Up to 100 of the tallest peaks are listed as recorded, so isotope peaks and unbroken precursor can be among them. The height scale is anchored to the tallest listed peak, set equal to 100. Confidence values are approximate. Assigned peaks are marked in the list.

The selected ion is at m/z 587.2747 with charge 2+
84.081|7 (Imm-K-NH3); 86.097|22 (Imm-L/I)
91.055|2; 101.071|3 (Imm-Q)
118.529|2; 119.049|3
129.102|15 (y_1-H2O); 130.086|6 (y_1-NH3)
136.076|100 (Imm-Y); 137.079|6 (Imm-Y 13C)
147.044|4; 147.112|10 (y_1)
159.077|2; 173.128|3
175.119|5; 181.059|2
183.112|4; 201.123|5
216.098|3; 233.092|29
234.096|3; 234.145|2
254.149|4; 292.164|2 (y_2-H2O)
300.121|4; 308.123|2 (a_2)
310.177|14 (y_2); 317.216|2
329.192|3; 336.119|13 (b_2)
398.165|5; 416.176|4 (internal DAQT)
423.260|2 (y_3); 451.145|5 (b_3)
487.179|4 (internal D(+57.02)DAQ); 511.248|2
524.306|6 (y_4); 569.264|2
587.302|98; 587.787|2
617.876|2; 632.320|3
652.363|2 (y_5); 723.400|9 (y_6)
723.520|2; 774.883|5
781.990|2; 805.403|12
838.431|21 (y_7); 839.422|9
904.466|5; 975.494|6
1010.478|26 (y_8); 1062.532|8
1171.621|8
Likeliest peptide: YD(+57.02)DAQTIYK, probability 90%
Formula: C52H76N12O19 | Calculated monoisotopic mass: 1172.5350 Da | Mass error: -0.1 ppm | Bonds covered: 8 of 8 | Neutral mass: 1172.535 Da

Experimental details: The sample is from Flavobacterium johnsoniae. Sample conditions: strain: CJ1827 (streptomycin-resistant derivative of ATCC 17061); material: cell lysate; medium: Casitone Yeast Extract (CYE); extract: anti-GFP co-immunoprecipitation after DSSO cross-linking. The proteins underwent trypsin digestion. Instrument of acquisition: Q Exactive Plus. Fragments with a clear isotope pattern were recalculated as singly charged ions.